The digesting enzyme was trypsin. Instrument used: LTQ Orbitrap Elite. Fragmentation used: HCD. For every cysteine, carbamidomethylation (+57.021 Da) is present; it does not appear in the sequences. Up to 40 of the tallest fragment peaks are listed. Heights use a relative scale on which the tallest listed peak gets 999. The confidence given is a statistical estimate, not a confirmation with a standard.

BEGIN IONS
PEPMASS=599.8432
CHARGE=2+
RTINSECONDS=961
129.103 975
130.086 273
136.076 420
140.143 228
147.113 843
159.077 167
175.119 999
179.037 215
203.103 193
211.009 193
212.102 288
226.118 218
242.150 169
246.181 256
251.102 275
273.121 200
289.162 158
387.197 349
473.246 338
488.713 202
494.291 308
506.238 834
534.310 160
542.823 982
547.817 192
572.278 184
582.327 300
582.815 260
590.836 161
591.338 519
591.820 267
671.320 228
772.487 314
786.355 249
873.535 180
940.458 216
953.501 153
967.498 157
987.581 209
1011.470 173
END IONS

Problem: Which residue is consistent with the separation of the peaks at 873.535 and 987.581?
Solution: The match is asparagine (N): gap 114.046, residue mass 114.043.

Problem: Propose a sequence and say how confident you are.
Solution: NPNTGKEIVVK - firm

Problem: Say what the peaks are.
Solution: 129.103 y1-H2O; 130.086 y1-NH3; 147.113 y1; 212.102 b2; 246.181 y2; 273.121 int NTG; 494.291 y9^2+; 534.310 y10-NH3^2+; 542.823 y10^2+; 590.836 p-H2O^2+; 591.338 p-NH3^2+; 772.487 y7; 873.535 y8; 953.501 b9; 987.581 y9

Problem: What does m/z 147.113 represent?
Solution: m/z 147.113, ion y1, the last residue (K), charge 1+.

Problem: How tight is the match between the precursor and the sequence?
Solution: Error +0.1 ppm vs. calculated m/z 599.8431.

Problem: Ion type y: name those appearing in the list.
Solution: y1, y2, y7, y8, y9 and y10.